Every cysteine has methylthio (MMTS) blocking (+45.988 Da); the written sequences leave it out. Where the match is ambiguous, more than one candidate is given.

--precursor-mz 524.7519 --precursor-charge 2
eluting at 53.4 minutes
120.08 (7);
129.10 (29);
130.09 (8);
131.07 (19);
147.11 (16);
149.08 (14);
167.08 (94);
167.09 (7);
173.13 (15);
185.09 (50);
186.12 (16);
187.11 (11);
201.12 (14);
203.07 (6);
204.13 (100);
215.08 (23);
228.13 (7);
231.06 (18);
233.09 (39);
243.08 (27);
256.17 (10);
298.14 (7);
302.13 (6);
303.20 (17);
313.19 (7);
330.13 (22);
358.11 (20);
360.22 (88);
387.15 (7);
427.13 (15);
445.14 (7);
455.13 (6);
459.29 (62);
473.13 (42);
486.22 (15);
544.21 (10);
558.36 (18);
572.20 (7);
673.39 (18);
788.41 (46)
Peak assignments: 129.10 [y1-H2O] | 130.09 [y1-NH3] | 147.11 [y1] | 186.12 [y2-H2O] | 187.11 [y2-NH3] | 203.07 [internal-DD-CO] | 204.13 [y2] | 231.06 [internal-DD] | 233.09 [a2] | 243.08 [b2-H2O] | 256.17 [internal-VVG] | 303.20 [y3] | 313.19 [internal-VGVG] | 330.13 [internal-DDV] | 358.11 [b3-H2O] | 360.22 [y4] | 459.29 [y5] | 473.13 [b4-H2O] | 558.36 [y6] | 572.20 [b5-H2O] | 673.39 [y7] | 788.41 [y8]
Ranked matches:
1) EMDDVVGVGK: 99%
Calculated mass: 1047.4907 Da
Matched intensity: 66%
Cleavages seen: 8 of 9
Protein: Cytochrome P450 (AXG93_4689s1550, A0A176WKJ1)
Position in protein: 341-350
Species: Marchantia polymorpha

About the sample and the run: Sample source (organism): Marchantia polymorpha. The proteins had been digested by trypsin. Fragmentation: HCD; instrument: Orbitrap Exploris 480.